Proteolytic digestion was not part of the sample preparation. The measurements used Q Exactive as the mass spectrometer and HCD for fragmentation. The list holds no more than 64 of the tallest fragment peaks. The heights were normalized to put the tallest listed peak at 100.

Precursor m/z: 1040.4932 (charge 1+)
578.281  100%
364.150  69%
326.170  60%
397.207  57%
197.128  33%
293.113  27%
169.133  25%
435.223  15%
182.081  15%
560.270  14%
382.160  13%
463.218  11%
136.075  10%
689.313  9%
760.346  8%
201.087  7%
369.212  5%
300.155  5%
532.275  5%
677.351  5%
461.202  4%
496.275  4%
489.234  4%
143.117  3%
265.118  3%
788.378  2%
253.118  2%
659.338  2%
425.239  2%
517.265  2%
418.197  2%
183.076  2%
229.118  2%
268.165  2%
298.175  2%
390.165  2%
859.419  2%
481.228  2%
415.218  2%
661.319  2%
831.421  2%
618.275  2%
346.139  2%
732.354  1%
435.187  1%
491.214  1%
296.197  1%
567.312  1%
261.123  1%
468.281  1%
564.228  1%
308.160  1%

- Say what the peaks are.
  - 578.281: y5
- 364.150: b3
- 326.170: int. PVE
- 397.207: int. EAVP
- 197.128: int. VP
- 293.113: b2
- 169.133: int. VP-CO
- 435.223: a4
- 182.081: y1
- 560.270: b5
- 382.160: y3
- 463.218: b4
- 136.075: Y immonium
- 201.087: int. EA
- 300.155: int. EAV
- 532.275: a5
- 677.351: y6
- 265.118: a2
- 788.378: b7
- 253.118: y2
- 659.338: b6
- 425.239: int. VPVE
- 183.076: int. EA-H2O
- 229.118: int. VE
- 268.165: int. AVP
- 859.419: b8
- 481.228: y4
- 831.421: a8
- 296.197: int. VPV
- 308.160: int. PVE-H2O

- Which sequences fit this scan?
  YEAVPVEAY
Conf.: confident
Close rivals: none found